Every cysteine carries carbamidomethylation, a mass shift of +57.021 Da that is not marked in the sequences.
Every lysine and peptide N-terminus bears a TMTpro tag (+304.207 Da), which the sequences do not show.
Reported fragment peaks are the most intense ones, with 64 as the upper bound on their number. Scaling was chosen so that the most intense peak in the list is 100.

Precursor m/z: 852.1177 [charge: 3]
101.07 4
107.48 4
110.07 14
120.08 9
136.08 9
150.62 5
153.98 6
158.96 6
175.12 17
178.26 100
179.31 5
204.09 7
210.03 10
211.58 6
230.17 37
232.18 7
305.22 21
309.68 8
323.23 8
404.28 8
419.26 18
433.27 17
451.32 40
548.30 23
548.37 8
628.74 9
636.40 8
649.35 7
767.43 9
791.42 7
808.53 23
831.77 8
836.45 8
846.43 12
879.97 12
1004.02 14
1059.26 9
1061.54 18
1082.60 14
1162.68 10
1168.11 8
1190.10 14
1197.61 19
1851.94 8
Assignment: QDTFSGTGFFPLDRETK
Confidence: 99%
Molecular formula: C103[13C]14H178N24[15N]4O35
Monoisotopic mass: 2553.3360 Da
Backbone bonds with an ion: 7 of 16
From protein: Ubiquitin carboxyl-terminal hydrolase 15 (Usp15, Q8R5H1)
Position in protein: 933-949
Measured neutral mass: 2553.331 Da
Fragment matches: 451.32: y1, 419.26: y4++, 836.45: y12++, 879.97: y13++, 1004.02: y15++, 1061.54: y16++, 433.27: b1, 548.30: b2, 649.35: b3, 101.07: imm Q, 120.08: imm F, 305.22: cleaved tag

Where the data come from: Species sampled: Mus musculus. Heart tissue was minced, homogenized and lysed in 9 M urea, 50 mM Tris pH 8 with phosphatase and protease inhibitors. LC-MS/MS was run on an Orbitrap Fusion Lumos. Sample conditions: material: heart. Digested with trypsin. MS2 spectra: HCD, acquired on Orbitrap Fusion Lumos.